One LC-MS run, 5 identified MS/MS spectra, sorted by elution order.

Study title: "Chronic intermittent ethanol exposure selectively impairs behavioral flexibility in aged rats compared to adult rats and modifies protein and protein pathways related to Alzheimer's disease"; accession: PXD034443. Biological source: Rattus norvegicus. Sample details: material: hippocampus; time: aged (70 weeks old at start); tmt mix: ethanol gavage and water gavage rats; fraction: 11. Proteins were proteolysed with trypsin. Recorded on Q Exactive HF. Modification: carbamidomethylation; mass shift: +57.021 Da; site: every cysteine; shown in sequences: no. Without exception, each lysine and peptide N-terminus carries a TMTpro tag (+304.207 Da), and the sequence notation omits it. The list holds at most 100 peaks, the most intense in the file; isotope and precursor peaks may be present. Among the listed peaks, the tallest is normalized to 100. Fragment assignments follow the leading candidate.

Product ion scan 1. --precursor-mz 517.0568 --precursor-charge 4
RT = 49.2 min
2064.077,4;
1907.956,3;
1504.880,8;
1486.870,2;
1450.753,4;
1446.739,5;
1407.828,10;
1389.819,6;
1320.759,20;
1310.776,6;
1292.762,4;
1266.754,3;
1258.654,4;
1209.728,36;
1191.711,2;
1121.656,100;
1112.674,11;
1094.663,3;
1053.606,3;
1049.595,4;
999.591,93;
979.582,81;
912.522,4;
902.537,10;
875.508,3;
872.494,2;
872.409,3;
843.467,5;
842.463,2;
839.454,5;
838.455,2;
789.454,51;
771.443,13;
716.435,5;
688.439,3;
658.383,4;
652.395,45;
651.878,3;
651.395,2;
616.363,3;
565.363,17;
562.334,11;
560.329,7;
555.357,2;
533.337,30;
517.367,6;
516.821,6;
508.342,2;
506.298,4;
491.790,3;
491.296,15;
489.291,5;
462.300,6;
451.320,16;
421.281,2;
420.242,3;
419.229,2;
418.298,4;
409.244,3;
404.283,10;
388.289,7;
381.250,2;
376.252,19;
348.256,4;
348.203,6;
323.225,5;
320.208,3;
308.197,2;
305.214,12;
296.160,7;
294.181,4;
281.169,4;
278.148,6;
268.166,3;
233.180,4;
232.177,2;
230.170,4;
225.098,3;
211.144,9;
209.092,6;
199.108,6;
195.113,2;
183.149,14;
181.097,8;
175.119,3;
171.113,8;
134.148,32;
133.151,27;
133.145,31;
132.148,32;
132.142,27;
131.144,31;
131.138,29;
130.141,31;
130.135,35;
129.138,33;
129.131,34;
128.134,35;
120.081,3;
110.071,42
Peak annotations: 451.32: y1 +K | 565.36: y2 +N | 652.40: y3 +S | 789.45: y4 +H | 902.54: y5 +L | 999.59: y6 +P | 1112.67: y7 +L | 1209.73: y8 +P | 1310.78: y9 +T | 1407.83: y10 +P | 1504.88: y11 +P | 376.25: b1 +A | 658.38: b4 +NAP | 771.44: y4-18 | 491.30: y6-18^2 | 491.79: y6-17^2 | 1094.66: y7-18 | 1191.71: y8-18 | 1292.76: y9-18 | 1389.82: y10-18 | 1486.87: y11-18 | 839.45: b6-17 | 1049.60: b8-17 | 348.26: a1 | 462.30: a2 | 533.34: a3 | 171.11: internal PT-28 | 181.10: internal PT-18 | 183.15: internal PL-28 | 195.11: internal PP | 199.11: internal PT | 211.14: internal PL | 225.10: internal HS | 278.15: internal PPT-18 | 296.16: internal PPT | 308.20: internal PLP | 348.20: internal PLH | 409.24: internal PTPL | 421.28: internal PLPL | 506.30: internal PPTPL | 110.07: imm H | 305.21: intact tag | 128.13: tag reporter | 129.13: tag reporter | 129.14: tag reporter | 130.14: tag reporter | 130.14: tag reporter | 131.14: tag reporter | 131.14: tag reporter | 132.14: tag reporter | 132.15: tag reporter | 133.15: tag reporter | 133.15: tag reporter | 134.15: tag reporter
Candidate: ANAPPTPLPLHSNK
Probability: 0.99
Share of listed intensity explained: 72%
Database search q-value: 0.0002

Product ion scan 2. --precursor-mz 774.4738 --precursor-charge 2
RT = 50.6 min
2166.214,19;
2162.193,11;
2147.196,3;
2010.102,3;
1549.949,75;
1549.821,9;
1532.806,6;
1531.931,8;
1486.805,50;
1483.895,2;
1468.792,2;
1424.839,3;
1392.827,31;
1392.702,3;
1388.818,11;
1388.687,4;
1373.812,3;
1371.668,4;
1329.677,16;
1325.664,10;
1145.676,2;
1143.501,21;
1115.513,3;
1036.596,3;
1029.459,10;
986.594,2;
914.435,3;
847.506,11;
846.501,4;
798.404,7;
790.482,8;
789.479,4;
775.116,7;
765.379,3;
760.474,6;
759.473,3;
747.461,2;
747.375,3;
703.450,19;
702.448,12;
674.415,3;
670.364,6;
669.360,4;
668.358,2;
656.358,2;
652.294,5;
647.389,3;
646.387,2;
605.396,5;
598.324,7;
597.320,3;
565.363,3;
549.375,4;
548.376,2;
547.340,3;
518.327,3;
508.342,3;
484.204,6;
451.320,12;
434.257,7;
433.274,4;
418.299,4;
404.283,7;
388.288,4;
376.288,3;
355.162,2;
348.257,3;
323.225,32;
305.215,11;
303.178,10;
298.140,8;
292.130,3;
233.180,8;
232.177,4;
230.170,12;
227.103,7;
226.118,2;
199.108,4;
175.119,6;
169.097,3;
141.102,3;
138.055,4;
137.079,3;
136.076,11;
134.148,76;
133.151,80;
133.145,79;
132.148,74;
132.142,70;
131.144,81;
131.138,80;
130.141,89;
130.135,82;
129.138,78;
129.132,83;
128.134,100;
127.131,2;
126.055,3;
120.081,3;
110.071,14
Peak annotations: 451.32: y1 +K | 508.34: y2 +G | 605.40: y3 +P | 702.45: y4 +P | 789.48: y5 +S | 404.28: b1 +V | 518.33: b2 +N | 646.39: b3 +Q | 759.47: b4 +L | 846.50: b5 +S | 376.29: a1 | 305.22: intact tag | 127.13: tag reporter | 128.13: tag reporter | 129.13: tag reporter | 129.14: tag reporter | 130.14: tag reporter | 130.14: tag reporter | 131.14: tag reporter | 131.14: tag reporter | 132.14: tag reporter | 132.15: tag reporter | 133.15: tag reporter | 133.15: tag reporter | 134.15: tag reporter
Candidate: VNQLSPPGK
Probability: 0.90
Share of listed intensity explained: 64%
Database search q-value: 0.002

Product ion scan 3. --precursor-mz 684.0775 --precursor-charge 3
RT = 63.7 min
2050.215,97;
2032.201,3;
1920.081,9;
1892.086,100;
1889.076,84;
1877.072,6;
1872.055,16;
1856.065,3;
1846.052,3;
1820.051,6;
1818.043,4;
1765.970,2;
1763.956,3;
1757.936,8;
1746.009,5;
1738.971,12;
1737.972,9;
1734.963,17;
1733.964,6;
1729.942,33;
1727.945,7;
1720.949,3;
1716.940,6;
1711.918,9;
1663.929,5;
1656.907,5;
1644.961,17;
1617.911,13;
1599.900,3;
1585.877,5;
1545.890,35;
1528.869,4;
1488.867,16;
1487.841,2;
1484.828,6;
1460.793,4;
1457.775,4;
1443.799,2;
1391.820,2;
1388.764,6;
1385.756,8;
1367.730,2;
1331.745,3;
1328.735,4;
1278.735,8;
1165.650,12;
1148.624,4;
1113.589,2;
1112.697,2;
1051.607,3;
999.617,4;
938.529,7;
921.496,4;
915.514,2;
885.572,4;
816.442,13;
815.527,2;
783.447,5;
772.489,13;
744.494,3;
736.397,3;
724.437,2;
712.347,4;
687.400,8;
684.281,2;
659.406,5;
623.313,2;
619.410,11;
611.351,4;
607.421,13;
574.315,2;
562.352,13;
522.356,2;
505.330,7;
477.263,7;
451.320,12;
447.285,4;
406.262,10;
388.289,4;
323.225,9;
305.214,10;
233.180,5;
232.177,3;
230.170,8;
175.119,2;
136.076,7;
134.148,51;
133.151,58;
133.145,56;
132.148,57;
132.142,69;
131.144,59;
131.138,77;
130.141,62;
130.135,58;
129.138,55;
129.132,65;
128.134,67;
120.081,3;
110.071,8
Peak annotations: 451.32: y1 +K | 607.42: y2 +R | 938.53: y5 +SED | 1051.61: y6 +L | 1165.65: y7 +N | 1278.74: y8 +L | 1391.82: y9 +L | 1488.87: y10 +P | 1545.89: y11 +G | 1644.96: y12 +V | 406.26: b1 +T | 505.33: b2 +V | 562.35: b3 +G | 659.41: b4 +P | 772.49: b5 +L | 885.57: b6 +L | 999.62: b7 +N | 1112.70: b8 +L | 1443.80: b11 +SED | 1599.90: b12 +R | 921.50: y5-17 | 1148.62: y7-17 | 687.40: y9-18^2 | 1528.87: y11-17 | 744.49: a5 | 2050.22: precursor | 305.21: intact tag | 128.13: tag reporter | 129.13: tag reporter | 129.14: tag reporter | 130.14: tag reporter | 130.14: tag reporter | 131.14: tag reporter | 131.14: tag reporter | 132.14: tag reporter | 132.15: tag reporter | 133.15: tag reporter | 133.15: tag reporter | 134.15: tag reporter
Candidate: TVGPLLNLSEDRK
Probability: 0.99
Share of listed intensity explained: 66%
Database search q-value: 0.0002

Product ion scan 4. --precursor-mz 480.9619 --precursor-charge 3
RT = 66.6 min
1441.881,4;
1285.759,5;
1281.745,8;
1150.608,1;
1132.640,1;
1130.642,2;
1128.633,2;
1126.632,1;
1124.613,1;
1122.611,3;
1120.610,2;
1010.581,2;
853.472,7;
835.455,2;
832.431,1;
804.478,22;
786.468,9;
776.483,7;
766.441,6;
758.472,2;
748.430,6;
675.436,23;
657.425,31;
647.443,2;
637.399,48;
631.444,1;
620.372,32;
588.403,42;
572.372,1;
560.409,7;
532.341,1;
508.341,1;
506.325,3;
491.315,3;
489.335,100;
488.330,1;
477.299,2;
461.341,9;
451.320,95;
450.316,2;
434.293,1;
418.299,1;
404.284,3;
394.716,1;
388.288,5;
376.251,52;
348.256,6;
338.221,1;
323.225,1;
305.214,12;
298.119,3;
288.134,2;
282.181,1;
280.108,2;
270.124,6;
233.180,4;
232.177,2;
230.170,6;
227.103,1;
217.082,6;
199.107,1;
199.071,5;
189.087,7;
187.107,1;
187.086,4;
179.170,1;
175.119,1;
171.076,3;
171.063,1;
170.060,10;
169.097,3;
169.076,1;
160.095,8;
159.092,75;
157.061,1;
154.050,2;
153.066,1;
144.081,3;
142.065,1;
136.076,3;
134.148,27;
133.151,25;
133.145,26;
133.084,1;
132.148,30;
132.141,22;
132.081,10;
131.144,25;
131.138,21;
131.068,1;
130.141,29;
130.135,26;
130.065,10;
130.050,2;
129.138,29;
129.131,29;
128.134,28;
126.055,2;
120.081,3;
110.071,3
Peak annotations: 451.32: y1 +K | 637.40: y2 +W | 766.44: y3 +E | 853.47: y4 +S | 376.25: b1 +A | 489.34: b2 +L | 588.40: b3 +V | 675.44: b4 +S | 804.48: b5 +E | 434.29: y1-17 | 620.37: y2-17 | 748.43: y3-18 | 835.46: y4-18 | 657.43: b4-18 | 786.47: b5-18 | 348.26: a1 | 461.34: a2 | 560.41: a3 | 647.44: a4 | 776.48: a5 | 169.10: internal VS-18 | 187.11: internal VS | 189.09: internal SE-28 | 199.07: internal SE-18 | 217.08: internal SE | 159.09: imm W | 305.21: intact tag | 128.13: tag reporter | 129.13: tag reporter | 129.14: tag reporter | 130.14: tag reporter | 130.14: tag reporter | 131.14: tag reporter | 131.14: tag reporter | 132.14: tag reporter | 132.15: tag reporter | 133.15: tag reporter | 133.15: tag reporter | 134.15: tag reporter | 160.10: imm W isotope
Candidate: ALVSEWK
Probability: 0.99
Share of listed intensity explained: 86%
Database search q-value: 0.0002

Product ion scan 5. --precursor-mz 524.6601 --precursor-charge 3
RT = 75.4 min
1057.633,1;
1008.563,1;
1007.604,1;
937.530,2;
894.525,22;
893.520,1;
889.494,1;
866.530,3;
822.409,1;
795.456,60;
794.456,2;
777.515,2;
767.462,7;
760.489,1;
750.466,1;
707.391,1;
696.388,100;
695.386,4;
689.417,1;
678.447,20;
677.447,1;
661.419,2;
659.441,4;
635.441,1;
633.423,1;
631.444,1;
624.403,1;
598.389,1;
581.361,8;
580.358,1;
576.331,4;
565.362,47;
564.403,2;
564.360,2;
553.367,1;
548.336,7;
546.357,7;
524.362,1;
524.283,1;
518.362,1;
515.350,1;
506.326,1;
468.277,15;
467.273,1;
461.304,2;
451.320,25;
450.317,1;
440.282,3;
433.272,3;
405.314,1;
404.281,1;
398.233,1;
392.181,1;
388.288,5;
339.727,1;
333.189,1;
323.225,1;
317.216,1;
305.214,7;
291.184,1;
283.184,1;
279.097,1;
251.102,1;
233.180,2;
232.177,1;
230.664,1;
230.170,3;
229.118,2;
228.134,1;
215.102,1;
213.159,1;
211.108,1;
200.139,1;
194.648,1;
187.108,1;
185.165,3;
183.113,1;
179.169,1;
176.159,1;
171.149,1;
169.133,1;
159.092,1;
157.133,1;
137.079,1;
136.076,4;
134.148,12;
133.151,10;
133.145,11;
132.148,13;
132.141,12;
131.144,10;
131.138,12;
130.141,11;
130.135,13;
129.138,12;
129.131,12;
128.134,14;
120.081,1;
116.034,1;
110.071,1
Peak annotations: 451.32: y1 +K | 565.36: y2 +N | 283.18: y2^2 | 678.45: y3 +I | 339.73: y3^2 | 777.52: y4 +V | 468.28: b1 +Y | 581.36: b2 +I | 696.39: b3 +D | 795.46: b4 +V | 894.53: b5 +V | 1007.60: b6 +I | 548.34: y2-17 | 661.42: y3-17 | 760.49: y4-17 | 440.28: a1 | 553.37: a2 | 767.46: a4 | 866.53: a5 | 185.17: internal VI-28 | 187.11: internal DV-28 | 200.14: internal IN-28 | 213.16: internal VI | 215.10: internal DV | 228.13: internal IN | 229.12: internal ID | 136.08: imm Y | 305.21: intact tag | 128.13: tag reporter | 129.13: tag reporter | 129.14: tag reporter | 130.14: tag reporter | 130.14: tag reporter | 131.14: tag reporter | 131.14: tag reporter | 132.14: tag reporter | 132.15: tag reporter | 133.15: tag reporter | 133.15: tag reporter | 134.15: tag reporter | 137.08: imm Y isotope
Candidate: YIDVVINK
Probability: 0.99
Share of listed intensity explained: 87%
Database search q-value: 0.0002